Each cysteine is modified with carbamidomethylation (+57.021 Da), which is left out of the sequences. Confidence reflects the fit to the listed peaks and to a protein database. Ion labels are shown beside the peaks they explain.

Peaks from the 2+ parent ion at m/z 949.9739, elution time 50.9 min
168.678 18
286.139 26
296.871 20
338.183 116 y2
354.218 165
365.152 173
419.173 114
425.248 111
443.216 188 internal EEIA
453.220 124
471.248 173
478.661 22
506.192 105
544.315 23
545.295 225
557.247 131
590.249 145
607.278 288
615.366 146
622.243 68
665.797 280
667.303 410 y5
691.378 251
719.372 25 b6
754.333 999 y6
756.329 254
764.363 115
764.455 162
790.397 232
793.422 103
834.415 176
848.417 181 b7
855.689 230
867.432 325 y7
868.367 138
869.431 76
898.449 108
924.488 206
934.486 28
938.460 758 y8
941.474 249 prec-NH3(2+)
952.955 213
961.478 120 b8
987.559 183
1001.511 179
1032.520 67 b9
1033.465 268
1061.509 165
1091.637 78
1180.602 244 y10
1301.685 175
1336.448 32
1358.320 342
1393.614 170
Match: LIESFEEIALSDVDYR
Estimated confidence: very likely, 90%
Modifications: none | Matched intensity: 37% | Cleavages seen: 7 of 15 | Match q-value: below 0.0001 | Protein match: GAF domain-containing protein (SAMN05444388_102503, A0A1M5JFY3) | Location: 20-35 | Protein's organism: Flavobacterium johnsoniae | Order not fixed by the main ion series: L1-E6, D12-D14, Y15-R16

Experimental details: Sample: Flavobacterium johnsoniae. Proteins were proteolysed with trypsin. Data acquired on timsTOF Pro.